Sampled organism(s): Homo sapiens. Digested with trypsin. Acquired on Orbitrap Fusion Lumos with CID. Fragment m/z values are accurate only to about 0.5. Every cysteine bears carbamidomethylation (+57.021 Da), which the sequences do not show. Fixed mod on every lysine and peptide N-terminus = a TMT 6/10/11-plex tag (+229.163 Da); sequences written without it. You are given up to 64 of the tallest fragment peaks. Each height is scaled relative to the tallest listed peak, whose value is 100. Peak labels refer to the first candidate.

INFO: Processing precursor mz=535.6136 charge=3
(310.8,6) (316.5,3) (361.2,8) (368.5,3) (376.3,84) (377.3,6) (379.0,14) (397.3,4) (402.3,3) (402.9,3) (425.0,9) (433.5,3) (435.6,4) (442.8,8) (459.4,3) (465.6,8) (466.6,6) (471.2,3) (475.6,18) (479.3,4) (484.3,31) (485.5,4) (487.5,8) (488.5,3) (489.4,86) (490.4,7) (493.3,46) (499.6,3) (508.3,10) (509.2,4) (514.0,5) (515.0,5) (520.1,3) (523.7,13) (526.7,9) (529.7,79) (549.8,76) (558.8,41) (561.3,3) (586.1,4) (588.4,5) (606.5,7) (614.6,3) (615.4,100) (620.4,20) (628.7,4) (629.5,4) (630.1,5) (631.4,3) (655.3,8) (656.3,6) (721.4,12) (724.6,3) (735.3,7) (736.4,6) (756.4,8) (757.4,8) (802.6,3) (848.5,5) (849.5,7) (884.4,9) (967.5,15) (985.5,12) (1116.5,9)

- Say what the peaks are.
  615.4 (b8 2+), 489.4 (y2), 376.3 (y1), 529.7 (precursor-H2O 3+), 549.8 (b7-H2O 2+), 493.3 (b6 2+), 558.8 (b7 2+), 484.3 (b6-H2O 2+), 620.4 (y3), 967.5 (b6-H2O), 985.5 (b6), 721.4 (y4 or b4), 884.4 (b5), 1116.5 (b7), 490.4 (y2 isotope), 377.3 (y1 isotope), 561.3 (b3)

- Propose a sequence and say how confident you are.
  MAECYTMLK
ID confidence: very strong, 99%

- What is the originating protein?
  Anaphase-promoting complex subunit 7 (ANAPC7, Q9UJX3), residues 108 to 116.

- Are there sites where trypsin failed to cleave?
  Count: 0.

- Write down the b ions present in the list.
  b3, b5, b6, b7 and b8.

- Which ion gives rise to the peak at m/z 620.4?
  m/z 620.4 is identified as y3, representing the last 3 residues (MLK), charge 1+.